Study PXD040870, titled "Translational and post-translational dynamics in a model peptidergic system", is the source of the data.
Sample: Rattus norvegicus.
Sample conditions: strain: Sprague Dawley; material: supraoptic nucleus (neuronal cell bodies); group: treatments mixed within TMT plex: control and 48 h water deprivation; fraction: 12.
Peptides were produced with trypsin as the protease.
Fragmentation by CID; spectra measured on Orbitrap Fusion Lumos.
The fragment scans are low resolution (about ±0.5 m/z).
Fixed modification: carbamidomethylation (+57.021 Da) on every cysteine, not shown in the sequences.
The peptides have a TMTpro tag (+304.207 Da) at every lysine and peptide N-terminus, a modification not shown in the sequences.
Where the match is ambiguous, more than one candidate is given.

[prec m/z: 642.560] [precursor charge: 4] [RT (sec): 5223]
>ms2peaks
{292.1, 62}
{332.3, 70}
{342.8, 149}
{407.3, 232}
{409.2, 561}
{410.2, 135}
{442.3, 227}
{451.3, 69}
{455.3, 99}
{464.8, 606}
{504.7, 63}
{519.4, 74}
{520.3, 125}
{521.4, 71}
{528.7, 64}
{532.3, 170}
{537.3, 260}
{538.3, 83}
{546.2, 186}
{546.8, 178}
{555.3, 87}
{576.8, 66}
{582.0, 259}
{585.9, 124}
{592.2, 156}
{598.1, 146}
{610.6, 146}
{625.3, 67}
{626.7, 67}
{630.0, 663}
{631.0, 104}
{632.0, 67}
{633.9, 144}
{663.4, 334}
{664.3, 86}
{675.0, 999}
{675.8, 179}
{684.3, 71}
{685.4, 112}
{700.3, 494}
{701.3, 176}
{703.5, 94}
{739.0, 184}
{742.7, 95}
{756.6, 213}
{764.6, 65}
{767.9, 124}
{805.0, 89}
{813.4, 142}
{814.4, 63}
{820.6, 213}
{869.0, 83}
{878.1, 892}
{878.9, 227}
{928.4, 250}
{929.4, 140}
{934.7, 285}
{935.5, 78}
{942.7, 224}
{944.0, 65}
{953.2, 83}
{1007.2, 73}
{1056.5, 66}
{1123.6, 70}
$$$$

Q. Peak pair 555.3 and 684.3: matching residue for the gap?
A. The step is 129.0; glutamate (E) has residue mass 129.0 and matches it.

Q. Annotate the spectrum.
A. 342.8 b3^2; 409.2 y3; 410.2 y3 iso1; 442.3 b1; 464.8 b5^2 or y7^2; 520.3 y4-NH3; 528.7 y8^2; 537.3 y4; 538.3 y4 iso1; 546.2 b6^2; 555.3 b2; 582.0 b7^2; 585.9 y14^3; 610.6 y9^2; 675.0 b9^2; 684.3 b3; 700.3 y5; 701.3 y5 iso1; 703.5 y11^2; 739.0 y12^2; 756.6 b10^2; 813.4 y6 or b4; 820.6 y13^2 or b11^2; 869.0 b12-H2O^2 or y14-H2O^2; 878.1 y14^2 or b12^2; 928.4 y7 or b5; 934.7 b13^2; 942.7 y15^2; 1056.5 y8

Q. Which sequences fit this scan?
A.
* HLEEDYADAYQDLYQPHR [99%]

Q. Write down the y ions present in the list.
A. y3, y4, y5, y8, y9, y11, y12, y14 and y15.